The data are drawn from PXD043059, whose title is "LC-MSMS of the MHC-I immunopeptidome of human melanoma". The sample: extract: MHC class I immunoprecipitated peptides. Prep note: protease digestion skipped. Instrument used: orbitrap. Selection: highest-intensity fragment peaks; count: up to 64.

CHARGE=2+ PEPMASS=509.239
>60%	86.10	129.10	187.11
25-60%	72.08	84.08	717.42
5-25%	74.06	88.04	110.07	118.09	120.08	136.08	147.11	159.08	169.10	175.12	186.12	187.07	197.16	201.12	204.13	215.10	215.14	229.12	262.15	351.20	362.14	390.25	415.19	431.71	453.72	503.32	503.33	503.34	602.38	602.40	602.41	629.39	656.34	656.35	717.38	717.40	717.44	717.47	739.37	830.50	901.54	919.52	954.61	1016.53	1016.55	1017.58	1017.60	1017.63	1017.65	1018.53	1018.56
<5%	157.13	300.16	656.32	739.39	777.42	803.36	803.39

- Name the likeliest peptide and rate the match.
  DVM[Oxidation]AAYFGK (0.99)

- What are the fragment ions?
  y1-H2O 129.10; a2 187.11; imm. K-NH3 84.08; imm. V 72.08; imm. F 120.08; y2-H2O 186.12; b2 215.10; y2 204.13; y3 351.20; a1 88.04; y1 147.11; y6 656.34; b3 362.14; imm. Y 136.08
Apparently also in the isolation window: DAIDVLKSR (2+), giving y1 175.12; b2 187.07; y2 262.15; b3 300.16; y3 390.25; b4 415.19; y4 503.33; y5 602.40; y6 717.42